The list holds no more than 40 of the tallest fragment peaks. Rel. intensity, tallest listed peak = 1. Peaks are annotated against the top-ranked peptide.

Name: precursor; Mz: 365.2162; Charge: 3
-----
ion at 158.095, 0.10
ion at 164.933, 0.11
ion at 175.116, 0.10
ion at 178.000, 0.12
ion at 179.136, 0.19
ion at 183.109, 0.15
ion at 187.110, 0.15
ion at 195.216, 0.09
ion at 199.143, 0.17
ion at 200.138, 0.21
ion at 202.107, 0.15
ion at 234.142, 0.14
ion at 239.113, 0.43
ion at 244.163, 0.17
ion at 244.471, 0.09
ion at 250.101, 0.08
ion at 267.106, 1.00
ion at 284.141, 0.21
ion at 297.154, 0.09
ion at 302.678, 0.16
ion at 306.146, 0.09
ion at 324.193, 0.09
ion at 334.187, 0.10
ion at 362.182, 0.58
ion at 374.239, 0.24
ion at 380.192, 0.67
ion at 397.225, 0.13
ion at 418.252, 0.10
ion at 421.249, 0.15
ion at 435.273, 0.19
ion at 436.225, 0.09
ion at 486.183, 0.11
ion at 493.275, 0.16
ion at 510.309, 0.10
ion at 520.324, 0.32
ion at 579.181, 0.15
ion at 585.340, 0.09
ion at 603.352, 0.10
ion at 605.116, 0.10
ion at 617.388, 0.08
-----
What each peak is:
374.239	y(3) +NLK
244.163	y(4)^2+ +I
267.106	b(2) +HE
380.192	b(3) +I
493.275	b(4) +I
362.182	b(3)-18
239.113	a(2)
Hits:
#1 HEIININLK, 0.98
Mods: none
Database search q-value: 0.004
Precursor neutral mass: 1092.627 Da
Order not shown by the fragments: H1-E2, N7-K9

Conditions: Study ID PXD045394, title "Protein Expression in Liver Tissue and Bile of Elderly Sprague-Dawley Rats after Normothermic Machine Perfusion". The specimen is from Rattus norvegicus. Conditions of this sample: strain: Sprague-Dawley; material: liver tissue. The digestion used trypsin. What were the spectra measured on? impact II.